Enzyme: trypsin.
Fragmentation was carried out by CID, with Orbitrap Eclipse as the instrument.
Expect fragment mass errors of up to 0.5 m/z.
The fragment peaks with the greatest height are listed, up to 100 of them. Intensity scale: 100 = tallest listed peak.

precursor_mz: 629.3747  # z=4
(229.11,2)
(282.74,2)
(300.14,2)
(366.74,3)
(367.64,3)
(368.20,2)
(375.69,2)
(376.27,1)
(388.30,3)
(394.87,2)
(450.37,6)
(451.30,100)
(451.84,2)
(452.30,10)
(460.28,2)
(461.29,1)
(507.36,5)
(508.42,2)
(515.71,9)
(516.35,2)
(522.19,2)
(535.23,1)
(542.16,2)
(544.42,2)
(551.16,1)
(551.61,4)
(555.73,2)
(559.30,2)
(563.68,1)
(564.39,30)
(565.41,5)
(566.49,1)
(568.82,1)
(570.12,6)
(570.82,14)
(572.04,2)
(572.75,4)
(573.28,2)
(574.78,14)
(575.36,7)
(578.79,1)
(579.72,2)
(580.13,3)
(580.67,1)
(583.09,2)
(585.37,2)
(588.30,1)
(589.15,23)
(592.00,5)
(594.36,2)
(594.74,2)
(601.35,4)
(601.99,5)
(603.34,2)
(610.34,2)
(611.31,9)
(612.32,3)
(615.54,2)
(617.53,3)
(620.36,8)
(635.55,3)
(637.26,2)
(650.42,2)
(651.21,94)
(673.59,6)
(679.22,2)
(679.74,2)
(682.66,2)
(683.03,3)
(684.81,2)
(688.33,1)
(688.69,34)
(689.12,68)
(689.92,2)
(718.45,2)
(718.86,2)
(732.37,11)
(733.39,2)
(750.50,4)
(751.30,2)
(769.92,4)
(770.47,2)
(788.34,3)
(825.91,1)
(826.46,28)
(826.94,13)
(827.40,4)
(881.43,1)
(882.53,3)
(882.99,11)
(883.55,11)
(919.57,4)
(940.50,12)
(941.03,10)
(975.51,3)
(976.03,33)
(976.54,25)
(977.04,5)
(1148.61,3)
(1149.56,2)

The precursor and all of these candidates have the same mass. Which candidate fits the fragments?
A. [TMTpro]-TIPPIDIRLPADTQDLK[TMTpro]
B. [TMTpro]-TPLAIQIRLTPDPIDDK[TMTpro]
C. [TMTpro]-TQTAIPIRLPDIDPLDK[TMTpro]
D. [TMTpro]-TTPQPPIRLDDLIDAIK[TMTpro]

Candidate D, [TMTpro]-TTPQPPIRLDDLIDAIK[TMTpro]. How many b and y ions does each candidate match? 8 for A, 5 for B, 8 for C and 16 for D.

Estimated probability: 0.99
Ions assigned: y1 = 451.30 | b2 = 507.36 | b2 M+1 = 508.42 | y2 = 564.39 | y2 M+1 = 565.41 | y3 = 635.55 | b4 = 732.37 | y4 = 750.50 | y4 M+1 = 751.30 | b11²⁺ = 769.92 | b12²⁺ = 826.46 | b13²⁺ or y13-H2O²⁺ = 882.99 | b14²⁺ = 940.50 | b15²⁺ = 976.03 | y6 = 976.54